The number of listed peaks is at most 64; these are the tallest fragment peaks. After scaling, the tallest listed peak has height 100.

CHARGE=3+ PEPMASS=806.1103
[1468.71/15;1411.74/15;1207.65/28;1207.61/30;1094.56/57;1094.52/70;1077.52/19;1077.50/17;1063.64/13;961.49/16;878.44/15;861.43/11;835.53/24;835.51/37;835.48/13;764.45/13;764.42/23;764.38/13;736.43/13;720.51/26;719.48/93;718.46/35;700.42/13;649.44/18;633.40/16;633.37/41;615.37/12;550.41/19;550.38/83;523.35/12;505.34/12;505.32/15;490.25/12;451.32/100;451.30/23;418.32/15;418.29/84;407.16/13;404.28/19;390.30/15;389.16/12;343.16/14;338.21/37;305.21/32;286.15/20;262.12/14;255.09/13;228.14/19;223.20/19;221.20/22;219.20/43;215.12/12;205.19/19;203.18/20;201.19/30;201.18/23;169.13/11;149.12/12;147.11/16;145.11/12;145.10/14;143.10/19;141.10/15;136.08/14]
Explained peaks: [(451.32, "y1+"), (550.38, "y2+"), (835.51, "y5+"), (418.29, "b1+"), (505.34, "b2+"), (633.40, "b3+"), (764.42, "b4+"), (1094.56, "b7+"), (1207.61, "b8+"), (1411.74, "b10+"), (1468.71, "b11+"), (615.37, "b3-H2O+"), (861.43, "b5-NH3+"), (961.49, "b6-H2O+"), (1077.52, "b7-NH3+"), (390.30, "a1+"), (736.43, "a4+"), (262.12, "FGG internal"), (343.16, "GGID internal")]
Candidate: (itraq8)-LSQMNTDLFGGIDAVVK(itraq8)
Probability: 0.99
Other possibilities: none close
Chemical formula: C93[13C]14H178N26[15N]2O32S
Monoisotopic mass: 2415.3293 Da
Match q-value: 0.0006
Precursor neutral mass: 2415.309 Da

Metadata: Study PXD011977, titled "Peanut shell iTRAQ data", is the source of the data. The biological source of the sample is Arachis hypogaea. Sample details: run type: fraction series; material: shell; extract: high-pH reversed-phase peptide fraction; itraq channels: mixed treatment conditions. Cleaved with trypsin. Run on TripleTOF 5600.